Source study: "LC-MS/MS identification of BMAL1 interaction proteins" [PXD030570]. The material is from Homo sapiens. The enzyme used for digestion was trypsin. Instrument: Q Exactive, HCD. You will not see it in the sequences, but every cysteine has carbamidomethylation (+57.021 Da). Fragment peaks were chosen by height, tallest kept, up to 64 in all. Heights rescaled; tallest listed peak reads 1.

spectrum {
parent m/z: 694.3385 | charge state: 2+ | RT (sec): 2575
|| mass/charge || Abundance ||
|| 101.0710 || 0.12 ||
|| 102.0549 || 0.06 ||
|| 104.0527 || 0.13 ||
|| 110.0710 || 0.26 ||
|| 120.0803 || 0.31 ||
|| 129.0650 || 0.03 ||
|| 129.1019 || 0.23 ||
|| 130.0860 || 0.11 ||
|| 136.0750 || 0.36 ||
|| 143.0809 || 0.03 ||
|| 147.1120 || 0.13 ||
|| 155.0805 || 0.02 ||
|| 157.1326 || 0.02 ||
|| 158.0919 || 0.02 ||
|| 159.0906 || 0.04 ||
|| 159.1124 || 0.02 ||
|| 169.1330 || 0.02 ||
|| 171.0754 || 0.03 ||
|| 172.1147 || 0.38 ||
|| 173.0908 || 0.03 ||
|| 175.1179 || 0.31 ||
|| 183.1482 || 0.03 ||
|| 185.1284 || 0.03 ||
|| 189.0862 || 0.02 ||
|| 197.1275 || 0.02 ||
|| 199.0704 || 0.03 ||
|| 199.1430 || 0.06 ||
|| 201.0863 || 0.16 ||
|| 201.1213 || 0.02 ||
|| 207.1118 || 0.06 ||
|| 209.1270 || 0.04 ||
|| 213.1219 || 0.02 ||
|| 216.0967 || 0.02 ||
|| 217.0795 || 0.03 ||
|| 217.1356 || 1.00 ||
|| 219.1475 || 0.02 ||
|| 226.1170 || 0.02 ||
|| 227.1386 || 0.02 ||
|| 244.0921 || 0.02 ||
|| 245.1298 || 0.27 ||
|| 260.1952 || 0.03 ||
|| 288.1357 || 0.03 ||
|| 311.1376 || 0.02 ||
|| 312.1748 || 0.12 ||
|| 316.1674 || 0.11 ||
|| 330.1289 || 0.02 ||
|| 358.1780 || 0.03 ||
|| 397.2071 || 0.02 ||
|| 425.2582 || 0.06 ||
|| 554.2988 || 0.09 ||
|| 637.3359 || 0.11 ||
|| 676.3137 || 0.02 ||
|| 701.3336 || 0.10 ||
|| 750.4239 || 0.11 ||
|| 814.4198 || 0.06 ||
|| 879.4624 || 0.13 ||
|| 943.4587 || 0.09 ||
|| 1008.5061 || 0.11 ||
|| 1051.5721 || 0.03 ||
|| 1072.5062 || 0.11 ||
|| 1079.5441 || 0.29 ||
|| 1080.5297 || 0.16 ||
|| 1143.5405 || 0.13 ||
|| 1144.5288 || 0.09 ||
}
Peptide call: MIAEEIM(+15.99)EIHR
Probability correct: 99%
Could also be: none
Mods: oxidation on M7
Formula: C58H98N16O19S2
Bonds covered: 9 of 10
Protein: Basic helix-loop-helix ARNT-like protein 1 (BMAL1, O00327)
Protein positions: 498-508
Organism: Homo sapiens
Neutral mass: 1386.662 Da
Order taken from the database: M1-I2
Fragment annotation:
a2: 217.14
y1: 175.12
y9-CH4SO: 1079.54
b2: 245.13
H immonium: 110.07
internal-AE: 201.09
y7-CH4SO: 879.46
y9: 1143.54
M immonium: 104.05
y2: 312.17
y6-CH4SO: 750.42
y5-CH4SO: 637.34
y8-CH4SO: 1008.51
b3: 316.17
y8: 1072.51
y5: 701.33
y7: 943.46
y4: 554.30
y3: 425.26
E immonium: 102.05
y6: 814.42
internal-AE-CO: 173.09
internal-IA: 185.13
internal-AEE: 330.13
y1-NH3: 158.09
internal-IA-CO: 157.13